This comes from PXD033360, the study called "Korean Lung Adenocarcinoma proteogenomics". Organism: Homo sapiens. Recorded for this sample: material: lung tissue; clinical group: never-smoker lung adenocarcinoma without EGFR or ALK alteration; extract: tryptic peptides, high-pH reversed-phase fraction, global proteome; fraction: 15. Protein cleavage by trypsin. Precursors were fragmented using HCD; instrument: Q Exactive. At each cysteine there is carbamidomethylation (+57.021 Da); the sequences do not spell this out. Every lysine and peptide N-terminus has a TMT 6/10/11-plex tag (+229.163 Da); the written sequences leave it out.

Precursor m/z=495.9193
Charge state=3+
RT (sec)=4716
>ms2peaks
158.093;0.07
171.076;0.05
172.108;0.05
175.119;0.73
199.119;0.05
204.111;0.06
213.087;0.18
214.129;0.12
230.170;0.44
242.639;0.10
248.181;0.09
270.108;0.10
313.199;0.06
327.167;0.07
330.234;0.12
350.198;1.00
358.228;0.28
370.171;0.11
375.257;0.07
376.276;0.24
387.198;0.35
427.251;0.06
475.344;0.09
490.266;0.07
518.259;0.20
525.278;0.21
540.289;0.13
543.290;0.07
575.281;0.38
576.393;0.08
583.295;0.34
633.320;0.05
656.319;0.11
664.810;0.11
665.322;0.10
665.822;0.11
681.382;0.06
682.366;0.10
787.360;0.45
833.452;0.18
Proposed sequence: QCGPDVGRPDR
Reliability: 99%
Modifications: only the fixed ones
Molecular formula: C57[13C]4H101N20[15N]O20S
Monoisotopic mass: 1484.7357 Da
Matched intensity: 76%
Backbone bonds with an ion: 6 of 10
Precursor neutral mass: 1484.736 Da
Cleavage: one end was not made by the enzyme
Residues whose order the peaks leave open: P4-D5, V6-R8, P9-D10
What each peak is:
y1-NH3: 158.09
y1: 175.12
internal PD: 213.09
internal GR: 214.13
whole tag: 230.17
internal GPD: 270.11
internal VGR: 313.20
a1: 330.23
y6 2+: 350.20
b1: 358.23
y3-NH3: 370.17
y3: 387.20
a2: 490.27
b2: 518.26
internal PDVGR: 525.28
b3: 575.28
y5-NH3: 583.30
b10 2+: 656.32
y6-H2O: 681.38
y6-NH3: 682.37
b5: 787.36